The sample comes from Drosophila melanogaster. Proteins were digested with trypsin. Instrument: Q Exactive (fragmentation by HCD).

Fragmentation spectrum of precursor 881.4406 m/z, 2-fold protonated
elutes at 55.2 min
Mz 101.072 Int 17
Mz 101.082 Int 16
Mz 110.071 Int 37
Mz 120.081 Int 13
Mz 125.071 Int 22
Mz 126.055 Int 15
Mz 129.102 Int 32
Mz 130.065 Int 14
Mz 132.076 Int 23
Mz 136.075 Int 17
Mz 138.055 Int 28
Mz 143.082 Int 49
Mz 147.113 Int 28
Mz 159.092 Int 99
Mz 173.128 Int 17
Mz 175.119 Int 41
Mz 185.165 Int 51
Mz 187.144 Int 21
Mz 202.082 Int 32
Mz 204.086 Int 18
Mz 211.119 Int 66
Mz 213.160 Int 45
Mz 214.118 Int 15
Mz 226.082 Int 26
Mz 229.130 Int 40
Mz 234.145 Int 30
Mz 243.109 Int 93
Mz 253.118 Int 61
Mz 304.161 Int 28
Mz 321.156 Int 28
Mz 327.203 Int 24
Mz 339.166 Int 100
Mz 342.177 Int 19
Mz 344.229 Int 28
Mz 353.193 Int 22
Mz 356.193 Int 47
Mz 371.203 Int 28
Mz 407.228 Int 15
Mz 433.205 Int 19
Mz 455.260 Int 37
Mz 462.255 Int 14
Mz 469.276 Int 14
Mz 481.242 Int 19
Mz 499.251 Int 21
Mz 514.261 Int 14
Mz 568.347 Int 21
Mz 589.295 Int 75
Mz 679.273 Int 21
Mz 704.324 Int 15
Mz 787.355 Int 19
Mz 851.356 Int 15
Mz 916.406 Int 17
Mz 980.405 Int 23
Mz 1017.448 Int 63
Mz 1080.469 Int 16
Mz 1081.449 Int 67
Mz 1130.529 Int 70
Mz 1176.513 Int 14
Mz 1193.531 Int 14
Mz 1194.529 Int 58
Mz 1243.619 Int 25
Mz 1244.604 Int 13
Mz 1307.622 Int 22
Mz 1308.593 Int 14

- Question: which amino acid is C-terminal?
  Residue: arginine (R).

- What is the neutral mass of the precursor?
  1760.867 Da, from (m/z − 1.00728) × 2.

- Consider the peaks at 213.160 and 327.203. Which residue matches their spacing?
  Spacing 114.043 -> asparagine (N), residue mass 114.043.

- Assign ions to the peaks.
  175.119  y1 +R
304.161  y2 +E
433.205  y3 +E
589.295  y5 +GV
704.324  y6 +D
851.356  y7 +M[+15.9949]
980.405  y8 +E
1081.449  y9 +T
1194.529  y10 +L
1307.622  y11 +L
213.160  b2 +IV
327.203  b3 +N
455.260  b4 +Q
568.347  b5 +L
514.261  y4-18
787.355  y7-64
916.406  y8-64
1017.448  y9-64
1130.529  y10-64
1176.513  y10-18
1243.619  y11-64
185.165  a2
342.177  internal-VNQ
356.193  internal-NQL
469.276  internal-NQLL
101.072  immonium Q

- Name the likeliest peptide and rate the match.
  IVNQLLTEM[+15.9949]DGVEER (near certain)

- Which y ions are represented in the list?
  y1, y2, y3, y5, y6, y7, y8, y9, y10 and y11.

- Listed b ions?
  b2, b3, b4 and b5.

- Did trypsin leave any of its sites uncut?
  Missed cleavages: none.

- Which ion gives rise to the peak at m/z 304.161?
  The peak at m/z 304.161 belongs to y2, i.e. the last 2 residues (ER), charge 1+.